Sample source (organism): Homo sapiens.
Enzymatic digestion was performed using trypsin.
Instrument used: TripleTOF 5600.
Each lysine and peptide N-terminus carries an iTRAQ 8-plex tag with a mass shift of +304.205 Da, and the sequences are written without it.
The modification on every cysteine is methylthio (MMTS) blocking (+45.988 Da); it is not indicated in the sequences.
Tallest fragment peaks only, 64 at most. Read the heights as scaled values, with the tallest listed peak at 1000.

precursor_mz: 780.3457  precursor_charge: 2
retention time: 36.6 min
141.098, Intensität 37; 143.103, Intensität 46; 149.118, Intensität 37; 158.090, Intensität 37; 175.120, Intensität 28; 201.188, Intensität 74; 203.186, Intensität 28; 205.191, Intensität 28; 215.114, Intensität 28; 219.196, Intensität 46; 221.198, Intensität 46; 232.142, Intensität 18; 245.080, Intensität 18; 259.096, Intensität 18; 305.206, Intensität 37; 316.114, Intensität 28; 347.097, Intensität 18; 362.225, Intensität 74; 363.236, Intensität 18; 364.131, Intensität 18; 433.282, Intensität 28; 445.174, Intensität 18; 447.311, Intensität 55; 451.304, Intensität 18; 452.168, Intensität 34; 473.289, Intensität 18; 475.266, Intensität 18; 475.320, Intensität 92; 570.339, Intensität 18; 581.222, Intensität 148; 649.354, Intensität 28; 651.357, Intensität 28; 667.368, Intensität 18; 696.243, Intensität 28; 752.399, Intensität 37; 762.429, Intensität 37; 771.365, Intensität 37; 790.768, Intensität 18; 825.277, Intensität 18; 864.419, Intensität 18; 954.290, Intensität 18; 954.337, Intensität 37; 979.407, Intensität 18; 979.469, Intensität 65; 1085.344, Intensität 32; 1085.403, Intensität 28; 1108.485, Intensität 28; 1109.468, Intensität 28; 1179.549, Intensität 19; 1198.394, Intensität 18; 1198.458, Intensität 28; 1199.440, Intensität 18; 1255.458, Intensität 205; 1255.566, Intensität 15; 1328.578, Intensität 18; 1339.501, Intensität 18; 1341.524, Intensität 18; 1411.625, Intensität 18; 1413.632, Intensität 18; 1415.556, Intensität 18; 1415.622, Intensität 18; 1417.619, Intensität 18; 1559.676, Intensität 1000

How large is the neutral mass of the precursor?
The expression (m/z − 1.00728) × 2 evaluates to 1558.677 Da.

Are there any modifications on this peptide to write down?
The answer is no.

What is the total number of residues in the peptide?
11 residues.

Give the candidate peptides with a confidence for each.
GIMEEDEACGR
Conf.: 99%
Not ruled out: none

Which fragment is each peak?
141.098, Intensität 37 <?>; 143.103, Intensität 46 <?>; 149.118, Intensität 37 <?>; 158.090, Intensität 37 <y1-NH3>; 175.120, Intensität 28 <y1>; 201.188, Intensität 74 <?>; 203.186, Intensität 28 <?>; 205.191, Intensität 28 <?>; 215.114, Intensität 28 <y2-NH3>; 219.196, Intensität 46 <?>; 221.198, Intensität 46 <?>; 232.142, Intensität 18 <y2>; 245.080, Intensität 18 <?>; 259.096, Intensität 18 <?>; 305.206, Intensität 37 <?>; 316.114, Intensität 28 <?>; 347.097, Intensität 18 <?>; 362.225, Intensität 74 <?>; 363.236, Intensität 18 <?>; 364.131, Intensität 18 <?>; 433.282, Intensität 28 <?>; 445.174, Intensität 18 <?>; 447.311, Intensität 55 <?>; 451.304, Intensität 18 <?>; 452.168, Intensität 34 <y4>; 473.289, Intensität 18 <?>; 475.266, Intensität 18 <?>; 475.320, Intensität 92 <b2>; 570.339, Intensität 18 <?>; 581.222, Intensität 148 <y5>; 649.354, Intensität 28 <?>; 651.357, Intensität 28 <?>; 667.368, Intensität 18 <?>; 696.243, Intensität 28 <y6>; 752.399, Intensität 37 <?>; 762.429, Intensität 37 <?>; 771.365, Intensität 37 <?>; 790.768, Intensität 18 <?>; 825.277, Intensität 18 <y7>; 864.419, Intensität 18 <?>; 954.290, Intensität 18 <?>; 954.337, Intensität 37 <y8>; 979.407, Intensität 18 <?>; 979.469, Intensität 65 <b6>; 1085.344, Intensität 32 <?>; 1085.403, Intensität 28 <?>; 1108.485, Intensität 28 <?>; 1109.468, Intensität 28 <?>; 1179.549, Intensität 19 <b8>; 1198.394, Intensität 18 <?>; 1198.458, Intensität 28 <y10>; 1199.440, Intensität 18 <?>; 1255.458, Intensität 205 <?>; 1255.566, Intensität 15 <?>; 1328.578, Intensität 18 <?>; 1339.501, Intensität 18 <?>; 1341.524, Intensität 18 <?>; 1411.625, Intensität 18 <?>; 1413.632, Intensität 18 <?>; 1415.556, Intensität 18 <?>; 1415.622, Intensität 18 <?>; 1417.619, Intensität 18 <?>; 1559.676, Intensität 1000 <?>

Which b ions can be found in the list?
b2, b6 and b8.

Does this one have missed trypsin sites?
None were missed.